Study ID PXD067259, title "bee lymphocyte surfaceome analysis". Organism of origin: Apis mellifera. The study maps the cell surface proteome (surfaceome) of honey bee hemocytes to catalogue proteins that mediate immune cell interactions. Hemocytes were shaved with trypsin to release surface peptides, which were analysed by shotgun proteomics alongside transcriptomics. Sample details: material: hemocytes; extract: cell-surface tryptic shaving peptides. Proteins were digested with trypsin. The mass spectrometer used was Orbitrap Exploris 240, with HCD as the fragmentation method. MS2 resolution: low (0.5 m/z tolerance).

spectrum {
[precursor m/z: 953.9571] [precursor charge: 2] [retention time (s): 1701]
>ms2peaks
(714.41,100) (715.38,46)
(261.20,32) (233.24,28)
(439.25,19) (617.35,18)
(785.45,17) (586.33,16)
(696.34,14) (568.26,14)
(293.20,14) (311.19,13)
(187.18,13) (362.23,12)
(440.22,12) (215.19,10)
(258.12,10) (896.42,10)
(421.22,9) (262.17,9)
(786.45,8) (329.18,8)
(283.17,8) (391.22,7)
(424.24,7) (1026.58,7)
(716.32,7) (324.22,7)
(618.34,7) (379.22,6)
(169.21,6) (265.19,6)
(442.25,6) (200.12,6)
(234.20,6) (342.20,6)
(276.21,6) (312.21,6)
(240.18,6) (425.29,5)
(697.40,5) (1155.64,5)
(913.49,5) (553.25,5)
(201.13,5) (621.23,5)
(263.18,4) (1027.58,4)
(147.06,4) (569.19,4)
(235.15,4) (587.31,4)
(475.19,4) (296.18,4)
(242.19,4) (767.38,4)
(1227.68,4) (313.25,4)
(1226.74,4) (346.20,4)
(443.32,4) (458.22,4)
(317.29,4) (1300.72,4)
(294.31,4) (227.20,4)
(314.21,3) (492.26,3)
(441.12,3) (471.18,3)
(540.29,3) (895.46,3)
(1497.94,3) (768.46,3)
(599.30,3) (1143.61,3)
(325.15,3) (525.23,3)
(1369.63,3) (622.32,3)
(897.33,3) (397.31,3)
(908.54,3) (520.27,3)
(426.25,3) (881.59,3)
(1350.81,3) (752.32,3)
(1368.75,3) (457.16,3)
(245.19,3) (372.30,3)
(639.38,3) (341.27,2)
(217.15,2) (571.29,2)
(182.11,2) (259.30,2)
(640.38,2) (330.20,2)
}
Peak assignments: y1+ (147.06), y2+ (276.21), y3+ (391.22), y4+ (520.27), y5+ (617.35), y6+ (714.41), y7+ (785.45), y8+ (913.49), y9+ (1026.58), y10+ (1155.64), b2+ (261.20), b3+ (424.24), b4+ (553.25), b6+ (752.32), b7+ (881.59), y2-H2O+ (258.12), y5-H2O+ (599.30), y6-H2O+ (696.34), y7-H2O+ (767.38), y8-H2O+ (895.46), y8-NH3+ (896.42), b12-H2O+ (1369.63), a2+ (233.24), a4+ (525.23), y5+ isotope (618.34), y6+ isotope (715.38), y7+ isotope (786.45), y8-NH3+ isotope (897.33), y9+ isotope (1027.58)
Proposed sequence: IFYEQAEIQAPPEDEK
Estimated probability: 0.99
Runners-up: none
PTMs: none
Formula: C86H127N19O30
Mass error: +0.0 ppm
From protein: ATP synthase subunit gamma (552699, A0A7M7RBY2)
Taxon: Apis mellifera
Measured neutral mass: 1905.900 Da
Stretches of unproven order: I1-F2, Q5-A6